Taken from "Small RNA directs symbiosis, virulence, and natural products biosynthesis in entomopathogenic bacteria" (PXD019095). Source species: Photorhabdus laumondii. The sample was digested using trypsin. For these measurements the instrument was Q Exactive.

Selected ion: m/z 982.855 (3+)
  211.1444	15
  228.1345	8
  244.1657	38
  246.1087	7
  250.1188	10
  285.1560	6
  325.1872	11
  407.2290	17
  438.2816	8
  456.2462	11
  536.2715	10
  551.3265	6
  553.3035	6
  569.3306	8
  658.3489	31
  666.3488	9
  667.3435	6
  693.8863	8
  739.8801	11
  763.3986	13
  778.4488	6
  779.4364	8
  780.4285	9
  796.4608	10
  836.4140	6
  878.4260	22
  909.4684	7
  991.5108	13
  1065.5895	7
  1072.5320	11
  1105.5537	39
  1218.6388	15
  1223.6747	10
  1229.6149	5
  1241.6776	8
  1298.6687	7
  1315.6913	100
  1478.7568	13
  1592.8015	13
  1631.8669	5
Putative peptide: SGTPILNLSSLTGINYPINLDNIEYPK
Reliability: high
PTMs: none; Elemental formula: C133H212N32O43; Theoretical neutral mass: 2945.5386 Da; Matched intensity: 87%; Precursor neutral mass: 2945.543 Da; Order not fixed by the main ion series: S1-T3, P4-I5, N7-L8, S9-G13, N22-I23, P26-K27
Peak labels:
m/z 1315.6913: y11
m/z 1105.5537: y9
m/z 244.1657: y2
m/z 658.3489: y11++
m/z 878.4260: y7
m/z 407.2290: y3
m/z 211.1444: PI internal
m/z 1218.6388: y10
m/z 991.5108: y8
m/z 763.3986: y6
m/z 1478.7568: y12
m/z 1592.8015: y13
m/z 739.8801: y12++
m/z 325.1872: PIN internal
m/z 456.2462: b5
m/z 536.2715: y4
m/z 1223.6747: b13-H2O
m/z 796.4608: b8
m/z 666.3488: b7-NH3
m/z 1241.6776: b13
m/z 569.3306: b6
m/z 779.4364: b8-NH3
m/z 228.1345: LN internal
m/z 1065.5895: b11-H2O
m/z 246.1087: b3
m/z 1298.6687: y11-NH3
m/z 778.4488: b8-H2O
m/z 667.3435: PINLDN internal
m/z 285.1560: GIN internal
m/z 553.3035: PINLD internal
m/z 1631.8669: b16